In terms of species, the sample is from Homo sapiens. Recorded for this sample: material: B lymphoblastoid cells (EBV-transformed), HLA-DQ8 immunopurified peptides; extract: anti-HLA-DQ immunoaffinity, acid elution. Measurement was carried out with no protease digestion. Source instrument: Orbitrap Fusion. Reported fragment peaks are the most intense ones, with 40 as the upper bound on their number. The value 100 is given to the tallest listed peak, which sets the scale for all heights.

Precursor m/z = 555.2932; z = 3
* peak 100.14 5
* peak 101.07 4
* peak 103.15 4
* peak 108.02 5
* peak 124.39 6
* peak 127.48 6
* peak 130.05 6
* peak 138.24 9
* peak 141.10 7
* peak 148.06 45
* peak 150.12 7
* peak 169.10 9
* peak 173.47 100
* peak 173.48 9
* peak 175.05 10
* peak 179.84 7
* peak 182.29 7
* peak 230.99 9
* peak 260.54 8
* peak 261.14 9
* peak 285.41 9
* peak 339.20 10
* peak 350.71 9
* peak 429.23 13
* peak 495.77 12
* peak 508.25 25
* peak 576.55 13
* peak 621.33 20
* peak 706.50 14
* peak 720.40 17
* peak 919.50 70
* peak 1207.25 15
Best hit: NPAPQIVQAASSAPALE
P(correct): 90%
Not ruled out: none
Monoisotopic mass: 1662.8577 Da
Species: Homo sapiens
Order not shown by the fragments: N1-Q5, Q8-A9, A10-A13, P14-A15
Marked peaks:
- y1, 148.06
- y2, 261.14
- y4, 429.23
- b5, 508.25
- b6, 621.33
- b7, 720.40
- b9, 919.50
- y1-18, 130.05
- int PA-28, 141.10
- int PA, 169.10
- int PQI, 339.20
- immonium Q, 101.07